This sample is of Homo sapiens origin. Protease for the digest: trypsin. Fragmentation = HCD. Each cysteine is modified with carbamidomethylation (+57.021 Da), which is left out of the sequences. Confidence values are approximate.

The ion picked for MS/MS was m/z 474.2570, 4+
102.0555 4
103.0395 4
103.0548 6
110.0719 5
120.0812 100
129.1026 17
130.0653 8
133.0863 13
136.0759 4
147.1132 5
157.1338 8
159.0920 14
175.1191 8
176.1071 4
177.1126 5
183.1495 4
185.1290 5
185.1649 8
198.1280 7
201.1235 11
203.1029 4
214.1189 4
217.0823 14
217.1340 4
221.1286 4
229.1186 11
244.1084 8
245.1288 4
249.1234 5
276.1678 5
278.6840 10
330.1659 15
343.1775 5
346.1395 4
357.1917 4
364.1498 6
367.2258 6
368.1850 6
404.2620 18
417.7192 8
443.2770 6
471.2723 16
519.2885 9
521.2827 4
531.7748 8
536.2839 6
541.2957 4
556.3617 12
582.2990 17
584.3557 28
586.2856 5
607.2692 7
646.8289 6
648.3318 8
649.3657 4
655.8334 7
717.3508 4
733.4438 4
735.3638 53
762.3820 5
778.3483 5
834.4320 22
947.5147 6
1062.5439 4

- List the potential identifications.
  KVGWIFTDLVSEDTRK
Estimated probability: 99%
Competing matches: none

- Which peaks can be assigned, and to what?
  147.1132: y1
404.2620: y3
519.2885: y4
648.3318: y5
735.3638: y6
368.1850: y6++
834.4320: y7
417.7192: y7++
1062.5439: y9
531.7748: y9++
582.2990: y10++
655.8334: y11++
471.2723: b4
584.3557: b5
129.1026: y1-H2O
717.3508: y6-H2O
646.8289: y11-H2O++
443.2770: a4
556.3617: a5
201.1235: int DL-CO
217.0823: int TD
221.1286: int FT-CO
229.1186: int DL
244.1084: int GW
249.1234: int FT
330.1659: int TDL
343.1775: int VGW
346.1395: int FTD-H2O
357.1917: int GWI
364.1498: int FTD
102.0555: E immonium
120.0812: F immonium
159.0920: W immonium

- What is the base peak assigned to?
  m/z 120.0812 corresponds to F immonium, i.e. the immonium ion of phenylalanine.